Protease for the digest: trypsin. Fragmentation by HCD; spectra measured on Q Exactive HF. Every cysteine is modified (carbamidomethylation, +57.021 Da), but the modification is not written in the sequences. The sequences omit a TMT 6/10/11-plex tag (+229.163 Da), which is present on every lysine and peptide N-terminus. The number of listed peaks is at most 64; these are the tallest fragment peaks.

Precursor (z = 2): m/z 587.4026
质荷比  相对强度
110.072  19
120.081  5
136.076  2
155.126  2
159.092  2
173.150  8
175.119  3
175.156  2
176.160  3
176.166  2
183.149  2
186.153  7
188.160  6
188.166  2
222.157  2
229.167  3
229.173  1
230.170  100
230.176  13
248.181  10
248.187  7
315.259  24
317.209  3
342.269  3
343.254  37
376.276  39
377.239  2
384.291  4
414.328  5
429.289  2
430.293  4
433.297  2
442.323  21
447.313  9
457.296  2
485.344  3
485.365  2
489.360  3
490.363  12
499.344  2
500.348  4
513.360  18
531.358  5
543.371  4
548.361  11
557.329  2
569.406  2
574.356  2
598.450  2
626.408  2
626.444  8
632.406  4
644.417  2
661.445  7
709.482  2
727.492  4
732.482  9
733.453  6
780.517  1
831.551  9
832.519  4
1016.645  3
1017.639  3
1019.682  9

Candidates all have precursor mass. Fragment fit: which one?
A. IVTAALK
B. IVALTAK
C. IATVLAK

The answer is B.

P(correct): 99%
Annotated peaks: 230.170 -> cleaved tag, 315.259 -> a1, 343.254 -> b1, 376.276 -> y1, 414.328 -> a2, 442.323 -> b2, 447.313 -> y2, 485.365 -> a3, 513.360 -> b3, 548.361 -> y3, 598.450 -> a4, 626.444 -> b4, 644.417 -> y4-NH3, 661.445 -> y4, 709.482 -> b5-H2O, 727.492 -> b5, 732.482 -> y5, 780.517 -> b6-H2O, 831.551 -> y6